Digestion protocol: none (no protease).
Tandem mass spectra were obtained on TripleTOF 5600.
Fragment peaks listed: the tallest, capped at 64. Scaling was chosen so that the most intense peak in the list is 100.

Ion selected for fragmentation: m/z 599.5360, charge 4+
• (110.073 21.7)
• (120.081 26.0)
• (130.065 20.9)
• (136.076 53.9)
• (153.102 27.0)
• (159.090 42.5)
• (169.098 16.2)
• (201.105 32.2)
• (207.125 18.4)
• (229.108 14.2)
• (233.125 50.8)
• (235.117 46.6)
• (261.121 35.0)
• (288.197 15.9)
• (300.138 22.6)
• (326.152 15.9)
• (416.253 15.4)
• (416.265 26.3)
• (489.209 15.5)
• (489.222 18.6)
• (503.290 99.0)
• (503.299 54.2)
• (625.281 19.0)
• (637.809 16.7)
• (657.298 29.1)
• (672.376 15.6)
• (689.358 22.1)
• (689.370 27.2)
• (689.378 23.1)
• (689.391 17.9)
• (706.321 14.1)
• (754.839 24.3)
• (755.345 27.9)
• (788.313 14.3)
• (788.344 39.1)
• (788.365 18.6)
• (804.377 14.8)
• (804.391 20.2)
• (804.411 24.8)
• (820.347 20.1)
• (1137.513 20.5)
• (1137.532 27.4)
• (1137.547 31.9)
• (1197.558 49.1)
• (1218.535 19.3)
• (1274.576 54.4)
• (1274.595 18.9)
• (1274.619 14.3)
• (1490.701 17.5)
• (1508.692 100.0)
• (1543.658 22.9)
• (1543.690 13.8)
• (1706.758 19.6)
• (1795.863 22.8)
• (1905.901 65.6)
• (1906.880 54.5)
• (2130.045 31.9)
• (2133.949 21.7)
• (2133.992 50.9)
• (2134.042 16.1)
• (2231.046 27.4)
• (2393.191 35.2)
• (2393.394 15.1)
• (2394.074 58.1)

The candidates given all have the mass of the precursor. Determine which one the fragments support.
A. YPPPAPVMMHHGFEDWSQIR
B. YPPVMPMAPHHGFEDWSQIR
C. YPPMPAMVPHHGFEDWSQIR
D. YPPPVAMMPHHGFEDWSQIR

Answer C: YPPMPAMVPHHGFEDWSQIR. Matched b and y ion counts: 10 for A, 11 for B, 15 for C and 11 for D.

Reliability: 0.99
Labelled peaks:
ion	m/z
y_12	1508.692
y_4	503.290
y_16	1906.880
Y immonium	136.076
a_2	233.125
internal-PH	235.117
W immonium	159.090
b_7	788.344
b_2	261.121
b_6	657.298
y_9	1137.532
y_5	689.370
y_3	416.265
F immonium	120.081
internal-MPA	300.138
H immonium	110.073
y_6	804.391
b_15	1706.758
internal-PPMPAM	625.281
y_10	1274.595
b_4	489.222
internal-PH-CO	207.125
y_12-H2O	1490.701
y_10++	637.809
internal-PA	169.098
internal-PPM	326.152
y_11++	706.321